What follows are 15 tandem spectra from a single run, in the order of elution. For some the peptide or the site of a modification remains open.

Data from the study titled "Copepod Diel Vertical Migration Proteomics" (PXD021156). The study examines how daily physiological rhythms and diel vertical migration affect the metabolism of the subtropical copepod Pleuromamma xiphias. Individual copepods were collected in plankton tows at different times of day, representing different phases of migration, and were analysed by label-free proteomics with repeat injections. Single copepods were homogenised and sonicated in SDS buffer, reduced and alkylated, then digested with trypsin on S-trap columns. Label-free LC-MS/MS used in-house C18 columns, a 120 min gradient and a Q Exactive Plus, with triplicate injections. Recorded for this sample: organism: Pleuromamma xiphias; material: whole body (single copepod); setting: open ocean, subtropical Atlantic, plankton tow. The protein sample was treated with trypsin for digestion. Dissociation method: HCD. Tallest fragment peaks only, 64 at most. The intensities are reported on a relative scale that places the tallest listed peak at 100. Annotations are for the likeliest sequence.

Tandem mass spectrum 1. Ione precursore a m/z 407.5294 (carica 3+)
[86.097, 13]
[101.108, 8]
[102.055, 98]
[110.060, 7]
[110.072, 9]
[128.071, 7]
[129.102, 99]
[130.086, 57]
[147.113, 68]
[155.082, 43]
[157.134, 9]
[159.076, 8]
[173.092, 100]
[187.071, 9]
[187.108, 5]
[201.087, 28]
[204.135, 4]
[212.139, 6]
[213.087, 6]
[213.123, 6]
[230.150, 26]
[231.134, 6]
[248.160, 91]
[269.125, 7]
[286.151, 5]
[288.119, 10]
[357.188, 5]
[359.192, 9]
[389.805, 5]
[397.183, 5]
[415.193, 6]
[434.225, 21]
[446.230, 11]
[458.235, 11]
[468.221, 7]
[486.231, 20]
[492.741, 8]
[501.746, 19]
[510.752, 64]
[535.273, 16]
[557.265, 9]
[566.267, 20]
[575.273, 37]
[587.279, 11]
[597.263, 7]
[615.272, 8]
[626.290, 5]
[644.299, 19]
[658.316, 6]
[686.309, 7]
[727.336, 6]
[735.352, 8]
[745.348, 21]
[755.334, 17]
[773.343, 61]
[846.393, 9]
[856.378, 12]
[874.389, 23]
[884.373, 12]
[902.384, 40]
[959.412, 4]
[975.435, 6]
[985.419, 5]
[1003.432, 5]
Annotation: no assignments
Call: not identified

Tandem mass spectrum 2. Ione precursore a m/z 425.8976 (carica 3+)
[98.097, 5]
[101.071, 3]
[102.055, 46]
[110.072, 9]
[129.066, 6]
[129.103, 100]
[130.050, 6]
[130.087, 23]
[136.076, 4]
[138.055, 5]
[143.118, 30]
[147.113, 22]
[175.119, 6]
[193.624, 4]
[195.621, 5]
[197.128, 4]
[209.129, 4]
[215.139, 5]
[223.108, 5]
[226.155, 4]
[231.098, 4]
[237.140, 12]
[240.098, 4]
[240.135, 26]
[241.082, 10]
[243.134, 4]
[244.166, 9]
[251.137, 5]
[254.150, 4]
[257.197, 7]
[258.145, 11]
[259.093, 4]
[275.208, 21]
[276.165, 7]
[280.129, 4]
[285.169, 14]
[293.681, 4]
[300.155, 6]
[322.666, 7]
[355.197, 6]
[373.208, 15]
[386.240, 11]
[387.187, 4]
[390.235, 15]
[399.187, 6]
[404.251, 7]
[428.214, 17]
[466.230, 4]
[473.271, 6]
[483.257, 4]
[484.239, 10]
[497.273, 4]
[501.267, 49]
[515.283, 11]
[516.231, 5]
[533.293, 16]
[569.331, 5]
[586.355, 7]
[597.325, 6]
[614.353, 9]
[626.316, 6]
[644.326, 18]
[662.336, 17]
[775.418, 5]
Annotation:
- 147.113: y1
- 275.208: y2
- 404.251: y3
- 533.293: y4
- 662.336: y5
- 775.418: y6
- 244.166: b2
- 373.208: b3
- 501.267: b4
- 251.137: b4(2+)
- 614.353: b5
- 129.103: y1-18
- 130.087: y1-17
- 257.197: y2-18
- 386.240: y3-18
- 193.624: y3-18(2+)
- 515.283: y4-18
- 258.145: y4-18(2+)
- 644.326: y5-18
- 322.666: y5-18(2+)
- 226.155: b2-18
- 355.197: b3-18
- 483.257: b4-18
- 484.239: b4-17
- 597.325: b5-17
- 473.271: a4
- 586.355: a5
- 215.139: internal-LE-28
- 231.098: internal-EE-28
- 241.082: internal-EE-18
- 243.134: internal-LE
- 259.093: internal-EE
- 387.187: internal-EEK
- 516.231: internal-EEEK
- 101.071: imm Q
- 102.055: imm E
Call: TK(me)EQLEEEKK [probable]
Molecular formula: C54H94N14O21
Explained intensity: 69%
Bonds covered: 8 of 9
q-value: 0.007

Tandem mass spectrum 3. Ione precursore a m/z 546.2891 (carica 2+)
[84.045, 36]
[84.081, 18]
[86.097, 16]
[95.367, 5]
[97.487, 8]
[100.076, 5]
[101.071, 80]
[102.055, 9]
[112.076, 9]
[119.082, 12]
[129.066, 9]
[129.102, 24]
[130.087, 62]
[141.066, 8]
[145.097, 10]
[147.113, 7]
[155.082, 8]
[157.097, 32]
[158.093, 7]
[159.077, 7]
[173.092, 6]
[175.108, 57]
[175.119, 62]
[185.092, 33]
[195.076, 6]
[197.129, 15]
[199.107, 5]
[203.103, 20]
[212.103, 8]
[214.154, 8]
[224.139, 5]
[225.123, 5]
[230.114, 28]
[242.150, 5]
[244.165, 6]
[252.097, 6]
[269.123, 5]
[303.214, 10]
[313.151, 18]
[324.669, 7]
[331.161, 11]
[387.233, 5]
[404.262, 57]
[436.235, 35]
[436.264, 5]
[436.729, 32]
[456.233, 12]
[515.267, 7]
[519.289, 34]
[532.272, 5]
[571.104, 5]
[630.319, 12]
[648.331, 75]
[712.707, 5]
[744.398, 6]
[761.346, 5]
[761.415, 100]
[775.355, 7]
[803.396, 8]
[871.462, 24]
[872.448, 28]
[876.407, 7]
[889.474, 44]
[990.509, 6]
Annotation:
- 175.119: y1
- 303.214: y2
- 404.262: y3
- 519.289: y4
- 648.331: y5
- 324.669: y5(2+)
- 761.415: y6
- 889.474: y7
- 203.103: b2
- 331.161: b3
- 158.093: y1-17
- 387.233: y3-17
- 630.319: y5-18
- 871.462: y7-18
- 872.448: y7-17
- 436.235: y7-18(2+)
- 436.729: y7-17(2+)
- 185.092: b2-18
- 313.151: b3-18
- 175.108: a2
- 212.103: internal-TQ-18
- 214.154: internal-QL-28
- 230.114: internal-TQ
- 242.150: internal-QL
- 84.045: imm E-18
- 84.081: imm K-17
- 86.097: imm L/I
- 101.071: imm Q
- 102.055: imm E
Call: TTQLEDTKR [confident]
Molecular formula: C44H78N14O18
Explained intensity: 72%
Bonds covered: 7 of 8
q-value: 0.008

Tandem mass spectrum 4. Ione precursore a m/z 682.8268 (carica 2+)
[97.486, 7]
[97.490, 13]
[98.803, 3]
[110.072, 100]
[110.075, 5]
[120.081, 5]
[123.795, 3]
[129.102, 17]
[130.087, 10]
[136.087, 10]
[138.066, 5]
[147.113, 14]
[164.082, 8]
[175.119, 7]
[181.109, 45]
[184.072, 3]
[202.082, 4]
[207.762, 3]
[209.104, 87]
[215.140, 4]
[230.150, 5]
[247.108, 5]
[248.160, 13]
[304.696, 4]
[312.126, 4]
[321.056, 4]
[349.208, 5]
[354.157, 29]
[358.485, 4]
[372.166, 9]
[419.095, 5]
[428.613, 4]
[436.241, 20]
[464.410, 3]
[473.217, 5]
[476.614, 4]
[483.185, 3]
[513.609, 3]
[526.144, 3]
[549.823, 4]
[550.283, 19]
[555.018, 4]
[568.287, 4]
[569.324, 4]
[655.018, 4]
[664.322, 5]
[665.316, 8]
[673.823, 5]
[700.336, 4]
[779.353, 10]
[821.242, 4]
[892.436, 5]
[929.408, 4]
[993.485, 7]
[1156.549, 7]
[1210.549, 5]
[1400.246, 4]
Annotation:
- 147.113: y1
- 248.160: y2
- 349.208: y3
- 436.241: y4
- 550.283: y5
- 665.316: y6
- 779.353: y7
- 892.436: y8
- 993.485: y9
- 1156.549: y10
- 209.104: b2
- 372.166: b3
- 473.217: b4
- 700.336: b6
- 929.408: b8
- 129.102: y1-18
- 130.087: y1-17
- 230.150: y2-18
- 1210.549: y11-17
- 354.157: b3-18
- 568.287: b5-18
- 181.109: a2
- 673.823: p-18(2+)
- 184.072: internal-NS-18
- 202.082: internal-NS
- 215.140: internal-TL
- 110.072: imm H
Call: HAYTLNN(deam)NSTTK [likely]; else HAYTLNNN(deam)STTK [unlikely]; else HAYTLN(deam)NNSTTK [unlikely]
Too few site-determining ions to place the modification firmly.

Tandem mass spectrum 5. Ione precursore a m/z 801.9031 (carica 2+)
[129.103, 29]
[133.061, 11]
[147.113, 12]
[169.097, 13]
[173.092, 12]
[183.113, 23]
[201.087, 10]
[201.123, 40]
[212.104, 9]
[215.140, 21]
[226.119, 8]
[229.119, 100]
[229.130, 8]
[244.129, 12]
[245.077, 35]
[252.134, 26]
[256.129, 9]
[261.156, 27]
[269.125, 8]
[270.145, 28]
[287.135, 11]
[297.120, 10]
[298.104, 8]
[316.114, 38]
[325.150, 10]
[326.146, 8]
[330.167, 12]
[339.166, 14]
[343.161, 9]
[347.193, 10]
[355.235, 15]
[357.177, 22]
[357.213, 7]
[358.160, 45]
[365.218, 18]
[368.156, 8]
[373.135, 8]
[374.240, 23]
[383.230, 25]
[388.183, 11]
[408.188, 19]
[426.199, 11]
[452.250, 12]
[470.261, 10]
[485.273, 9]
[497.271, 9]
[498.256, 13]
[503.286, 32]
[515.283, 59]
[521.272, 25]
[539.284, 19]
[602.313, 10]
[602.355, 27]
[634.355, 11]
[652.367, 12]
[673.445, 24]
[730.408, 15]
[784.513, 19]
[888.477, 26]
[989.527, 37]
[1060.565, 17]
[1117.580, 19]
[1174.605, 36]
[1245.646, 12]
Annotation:
- 147.113: y1
- 261.156: y2
- 374.240: y3
- 503.286: y4
- 602.355: y5
- 730.408: y6
- 888.477: y8
- 989.527: y9
- 1060.565: y10
- 1117.580: y11
- 1174.605: y12
- 1245.646: y13
- 229.119: b2
- 358.160: b3
- 129.103: y1-18
- 244.129: y2-17
- 357.213: y3-17
- 485.273: y4-18
- 201.123: a2
- 330.167: a3
- 173.092: internal-AT
- 201.087: internal-EA
- 245.077: internal-DE
- 269.125: internal-ASQ-18
- 287.135: internal-ASQ
- 298.104: internal-DEA-18
- 316.114: internal-DEA
- 339.166: internal-QVE-18
- 357.177: internal-QVE
- 373.135: internal-DEAG
- 388.183: internal-TASQ
- 470.261: internal-QVEL
Call: LDEAGGATASQVELNK [probable]
Molecular formula: C66H111N19O27
Explained intensity: 59%
Bonds covered: 13 of 15

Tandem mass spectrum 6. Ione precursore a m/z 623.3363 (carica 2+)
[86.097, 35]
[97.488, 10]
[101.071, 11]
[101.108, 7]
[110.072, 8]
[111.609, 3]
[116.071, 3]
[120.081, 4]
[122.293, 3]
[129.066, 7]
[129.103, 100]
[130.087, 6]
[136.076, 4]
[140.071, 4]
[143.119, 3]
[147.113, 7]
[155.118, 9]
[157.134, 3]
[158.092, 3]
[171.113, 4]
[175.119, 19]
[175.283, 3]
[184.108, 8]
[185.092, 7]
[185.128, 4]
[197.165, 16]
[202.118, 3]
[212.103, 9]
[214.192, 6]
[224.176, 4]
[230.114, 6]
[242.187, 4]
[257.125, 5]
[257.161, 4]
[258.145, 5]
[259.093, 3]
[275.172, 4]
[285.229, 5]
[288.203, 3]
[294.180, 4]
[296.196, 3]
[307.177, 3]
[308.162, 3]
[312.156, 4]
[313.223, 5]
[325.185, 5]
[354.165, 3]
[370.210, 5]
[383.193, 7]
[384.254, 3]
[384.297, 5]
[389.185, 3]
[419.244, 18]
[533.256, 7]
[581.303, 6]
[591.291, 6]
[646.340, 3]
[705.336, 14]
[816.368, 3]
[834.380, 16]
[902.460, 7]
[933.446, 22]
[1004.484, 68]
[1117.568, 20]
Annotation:
- 175.119: y1
- 288.203: y2
- 294.180: y5(2+)
- 933.446: y8
- 1004.484: y9
- 1117.568: y10
- 242.187: b2
- 313.223: b3
- 158.092: y1-17
- 224.176: b2-18
- 296.196: b3-17
- 101.108: a1
- 214.192: a2
- 285.229: a3
- 86.097: imm L/I
Call: KLACENADLLR [possible]; else KLACENADLIR [possible]
These differ only by I and L, which have the same mass.

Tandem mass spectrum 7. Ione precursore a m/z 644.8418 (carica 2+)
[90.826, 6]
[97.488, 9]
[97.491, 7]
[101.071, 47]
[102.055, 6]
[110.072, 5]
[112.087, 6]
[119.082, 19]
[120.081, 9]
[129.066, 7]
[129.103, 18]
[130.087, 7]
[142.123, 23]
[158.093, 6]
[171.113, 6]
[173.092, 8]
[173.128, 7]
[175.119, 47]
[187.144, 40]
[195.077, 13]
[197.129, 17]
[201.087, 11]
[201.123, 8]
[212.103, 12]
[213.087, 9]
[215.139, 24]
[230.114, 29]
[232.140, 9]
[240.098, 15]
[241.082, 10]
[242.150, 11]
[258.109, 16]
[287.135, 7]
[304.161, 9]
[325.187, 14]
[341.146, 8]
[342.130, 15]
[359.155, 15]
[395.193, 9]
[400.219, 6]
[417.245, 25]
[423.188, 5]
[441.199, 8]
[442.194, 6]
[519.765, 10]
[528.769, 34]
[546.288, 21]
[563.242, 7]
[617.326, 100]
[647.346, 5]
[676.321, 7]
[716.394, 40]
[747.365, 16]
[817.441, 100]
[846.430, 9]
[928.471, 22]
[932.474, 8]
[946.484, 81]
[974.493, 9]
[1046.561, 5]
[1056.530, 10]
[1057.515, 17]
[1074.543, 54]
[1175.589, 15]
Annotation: no assignments
Call: unassigned

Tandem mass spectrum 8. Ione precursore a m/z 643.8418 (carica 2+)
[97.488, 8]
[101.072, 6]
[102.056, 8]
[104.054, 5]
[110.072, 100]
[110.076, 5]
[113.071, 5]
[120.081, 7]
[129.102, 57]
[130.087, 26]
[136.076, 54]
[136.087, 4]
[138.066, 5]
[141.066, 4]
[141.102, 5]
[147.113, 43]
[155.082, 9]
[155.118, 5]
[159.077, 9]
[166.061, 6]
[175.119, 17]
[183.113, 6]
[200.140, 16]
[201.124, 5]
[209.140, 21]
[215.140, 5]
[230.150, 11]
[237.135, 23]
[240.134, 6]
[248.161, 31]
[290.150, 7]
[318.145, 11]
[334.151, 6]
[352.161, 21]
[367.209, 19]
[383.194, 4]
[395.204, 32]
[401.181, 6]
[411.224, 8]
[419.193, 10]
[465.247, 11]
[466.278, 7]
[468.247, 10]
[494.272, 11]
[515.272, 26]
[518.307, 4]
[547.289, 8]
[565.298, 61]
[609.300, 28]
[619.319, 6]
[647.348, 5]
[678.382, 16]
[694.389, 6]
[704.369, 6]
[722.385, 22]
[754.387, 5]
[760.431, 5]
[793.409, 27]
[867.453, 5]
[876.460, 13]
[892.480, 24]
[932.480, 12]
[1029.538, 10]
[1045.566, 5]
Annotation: no assignments
Call: unknown

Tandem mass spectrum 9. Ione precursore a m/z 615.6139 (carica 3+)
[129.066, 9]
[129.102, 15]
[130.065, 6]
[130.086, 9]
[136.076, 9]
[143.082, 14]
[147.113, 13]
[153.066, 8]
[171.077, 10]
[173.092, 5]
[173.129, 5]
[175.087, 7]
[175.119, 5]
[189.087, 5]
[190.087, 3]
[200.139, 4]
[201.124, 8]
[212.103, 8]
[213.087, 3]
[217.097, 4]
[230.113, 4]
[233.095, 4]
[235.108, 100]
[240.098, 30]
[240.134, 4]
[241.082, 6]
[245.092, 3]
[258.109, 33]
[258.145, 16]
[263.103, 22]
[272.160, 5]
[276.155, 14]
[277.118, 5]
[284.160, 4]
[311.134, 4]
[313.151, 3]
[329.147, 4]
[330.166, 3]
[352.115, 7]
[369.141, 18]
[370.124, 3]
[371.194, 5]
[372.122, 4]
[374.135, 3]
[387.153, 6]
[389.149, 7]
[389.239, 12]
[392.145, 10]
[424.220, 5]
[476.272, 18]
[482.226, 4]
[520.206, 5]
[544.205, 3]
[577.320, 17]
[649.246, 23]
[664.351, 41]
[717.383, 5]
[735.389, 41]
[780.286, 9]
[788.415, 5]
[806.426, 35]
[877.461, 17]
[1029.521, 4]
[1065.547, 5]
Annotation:
- 147.113: y1
- 276.155: y2
- 389.239: y3
- 476.272: y4
- 577.320: y5
- 664.351: y6
- 735.389: y7
- 806.426: y8
- 877.461: y9
- 263.103: b2
- 392.145: b3
- 520.206: b4
- 649.246: b5
- 129.102: y1-18
- 130.086: y1-17
- 258.145: y2-18
- 717.383: y7-18
- 788.415: y8-18
- 245.092: b2-18
- 374.135: b3-18
- 235.108: a2
- 143.082: internal-AA
- 171.077: internal-ST-18
- 173.092: internal-AT
- 173.129: internal-SL-28
- 189.087: internal-ST
- 201.124: internal-SL
- 212.103: internal-AAS-18
- 230.113: internal-AAS
- 240.098: internal-EQ-18
- 258.109: internal-EQ
- 277.118: internal-FE
- 330.166: internal-SLE
- 369.141: internal-EQE-18
- 387.153: internal-EQE
Call: DFEQEM(ox)ATAAASTSLEK [confident]
Molecular formula: C76H121N19O32S
Explained intensity: 80%
Bonds covered: 13 of 16
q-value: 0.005

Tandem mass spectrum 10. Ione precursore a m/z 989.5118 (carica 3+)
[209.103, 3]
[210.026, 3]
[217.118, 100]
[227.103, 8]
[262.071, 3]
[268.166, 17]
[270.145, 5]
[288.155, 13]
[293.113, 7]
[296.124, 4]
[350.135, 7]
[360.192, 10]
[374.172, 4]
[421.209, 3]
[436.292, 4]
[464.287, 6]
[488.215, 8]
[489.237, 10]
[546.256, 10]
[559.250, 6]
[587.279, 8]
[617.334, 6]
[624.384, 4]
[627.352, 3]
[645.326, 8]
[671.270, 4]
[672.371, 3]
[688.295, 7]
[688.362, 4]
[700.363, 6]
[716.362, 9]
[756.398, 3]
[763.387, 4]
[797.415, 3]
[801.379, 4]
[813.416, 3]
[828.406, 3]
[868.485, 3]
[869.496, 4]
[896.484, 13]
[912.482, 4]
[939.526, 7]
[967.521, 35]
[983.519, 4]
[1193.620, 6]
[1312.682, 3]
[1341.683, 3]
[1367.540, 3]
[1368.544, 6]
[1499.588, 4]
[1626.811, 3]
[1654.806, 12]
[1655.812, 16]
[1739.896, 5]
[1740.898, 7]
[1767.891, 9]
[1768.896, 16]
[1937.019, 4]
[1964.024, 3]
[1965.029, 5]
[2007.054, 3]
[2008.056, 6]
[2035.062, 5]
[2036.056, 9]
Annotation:
- 1655.812: y13
- 1768.896: y14
- 1312.682: y21(2+)
- 983.519: p-18(3+)
Call: DLNDLKQELELDEHKVP(ox)IEELFQR [unlikely]; else DLNDLKQELELDEH(ox)KVPIEELFQR [unlikely]
Too few site-determining ions to place the modification firmly.

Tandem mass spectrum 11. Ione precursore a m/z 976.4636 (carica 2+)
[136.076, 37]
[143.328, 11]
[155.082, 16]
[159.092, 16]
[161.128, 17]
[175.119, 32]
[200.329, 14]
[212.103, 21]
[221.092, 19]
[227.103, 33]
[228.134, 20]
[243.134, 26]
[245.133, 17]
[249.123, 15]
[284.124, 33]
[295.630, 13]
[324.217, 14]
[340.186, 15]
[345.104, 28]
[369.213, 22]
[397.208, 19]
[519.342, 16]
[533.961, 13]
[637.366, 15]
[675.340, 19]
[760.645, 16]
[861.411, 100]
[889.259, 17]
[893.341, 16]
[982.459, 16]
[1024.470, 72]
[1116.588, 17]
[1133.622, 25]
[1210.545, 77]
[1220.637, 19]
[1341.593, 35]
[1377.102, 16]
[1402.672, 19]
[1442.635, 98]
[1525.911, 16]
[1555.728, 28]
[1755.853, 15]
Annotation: no assignments
Call: unassigned

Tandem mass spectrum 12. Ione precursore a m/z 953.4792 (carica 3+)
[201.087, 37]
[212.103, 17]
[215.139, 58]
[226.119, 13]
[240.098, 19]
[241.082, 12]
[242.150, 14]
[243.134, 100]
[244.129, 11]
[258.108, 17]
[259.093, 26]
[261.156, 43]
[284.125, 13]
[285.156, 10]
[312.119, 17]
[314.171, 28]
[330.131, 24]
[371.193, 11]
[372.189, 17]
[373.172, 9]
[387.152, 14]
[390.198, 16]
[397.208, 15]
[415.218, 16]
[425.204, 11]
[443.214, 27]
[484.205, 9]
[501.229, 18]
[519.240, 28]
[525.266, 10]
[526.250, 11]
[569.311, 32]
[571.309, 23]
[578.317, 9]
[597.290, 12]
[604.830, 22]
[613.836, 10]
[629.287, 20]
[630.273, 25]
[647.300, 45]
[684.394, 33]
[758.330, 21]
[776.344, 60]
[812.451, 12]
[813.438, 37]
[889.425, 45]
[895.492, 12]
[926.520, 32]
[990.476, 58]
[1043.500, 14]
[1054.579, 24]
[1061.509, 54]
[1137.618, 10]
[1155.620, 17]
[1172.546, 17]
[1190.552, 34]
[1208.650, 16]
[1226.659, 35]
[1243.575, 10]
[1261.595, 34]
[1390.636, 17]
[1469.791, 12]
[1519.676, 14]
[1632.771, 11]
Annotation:
- 261.156: y2
- 390.198: y3
- 519.240: y4
- 647.300: y5
- 776.344: y6
- 889.425: y7
- 243.134: b2
- 244.129: y2-17
- 372.189: y3-18
- 373.172: y3-17
- 501.229: y4-18
- 629.287: y5-18
- 630.273: y5-17
- 758.330: y6-18
- 215.139: a2
- 312.119: internal-EEA-18
- 314.171: internal-ALE
- 330.131: internal-EEA
- 371.193: internal-ELQ
- 387.152: internal-EQE
- 443.214: internal-ALEE
Call: LELEKEELQAALEEAEAALEQEENK with an M+2 precursor [possible]; else LEIEKEELQAALEEAEAALEQEENK with an M+2 precursor [possible]
These differ only by I and L, which have the same mass.

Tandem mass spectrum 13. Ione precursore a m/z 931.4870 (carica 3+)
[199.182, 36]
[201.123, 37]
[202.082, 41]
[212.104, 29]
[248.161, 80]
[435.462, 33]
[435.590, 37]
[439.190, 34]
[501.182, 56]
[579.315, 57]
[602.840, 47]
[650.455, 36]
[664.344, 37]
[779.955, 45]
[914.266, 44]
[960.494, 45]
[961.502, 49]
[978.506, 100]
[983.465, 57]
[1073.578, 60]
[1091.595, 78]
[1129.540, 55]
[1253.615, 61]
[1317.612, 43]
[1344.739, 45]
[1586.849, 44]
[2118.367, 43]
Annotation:
- 248.161: y2
- 579.315: y4
- 1129.540: y8
- 1317.612: y10
- 664.344: b5
- 978.506: b9
- 1091.595: b10
- 602.840: b11(2+)
- 1253.615: y10-64
- 960.494: b9-18
- 1073.578: b10-18
- 1344.739: b13-18
- 961.502: b18-17(2+)
- 201.123: internal-SI
- 202.082: internal-GGS
Call: KYSVWIGGSILASLSTFQQM(ox)W(diox)ITK [possible]

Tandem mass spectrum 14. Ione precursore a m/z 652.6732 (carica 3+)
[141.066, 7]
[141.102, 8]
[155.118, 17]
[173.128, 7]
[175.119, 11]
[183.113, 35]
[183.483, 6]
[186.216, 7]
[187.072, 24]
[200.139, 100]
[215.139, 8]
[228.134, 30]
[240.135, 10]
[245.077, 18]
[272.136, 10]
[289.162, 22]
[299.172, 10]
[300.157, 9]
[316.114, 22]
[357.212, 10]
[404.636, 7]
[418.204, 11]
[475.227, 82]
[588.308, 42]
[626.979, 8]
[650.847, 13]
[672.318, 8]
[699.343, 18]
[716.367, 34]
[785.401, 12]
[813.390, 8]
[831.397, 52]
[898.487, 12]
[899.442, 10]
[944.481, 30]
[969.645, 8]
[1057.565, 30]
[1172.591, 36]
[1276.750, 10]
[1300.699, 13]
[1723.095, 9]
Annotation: no assignments
Call: none found

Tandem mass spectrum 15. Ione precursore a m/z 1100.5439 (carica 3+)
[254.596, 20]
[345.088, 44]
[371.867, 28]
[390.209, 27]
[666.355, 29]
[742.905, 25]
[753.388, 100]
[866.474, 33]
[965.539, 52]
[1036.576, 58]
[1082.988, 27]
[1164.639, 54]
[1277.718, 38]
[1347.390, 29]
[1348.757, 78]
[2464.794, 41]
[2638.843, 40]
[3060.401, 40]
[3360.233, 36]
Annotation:
- 390.209: y4
- 666.355: y6
- 753.388: y7
- 866.474: y8
- 965.539: y9
- 1036.576: y10
- 1164.639: y11
- 1277.718: y12
- 1348.757: y13
Call: M(ox)TQIMFETFNMPAMYVAIQAVLSLYASGR [probable]
Molecular formula: C148H231N35O42S4
Explained intensity: 59%
Bonds covered: 9 of 28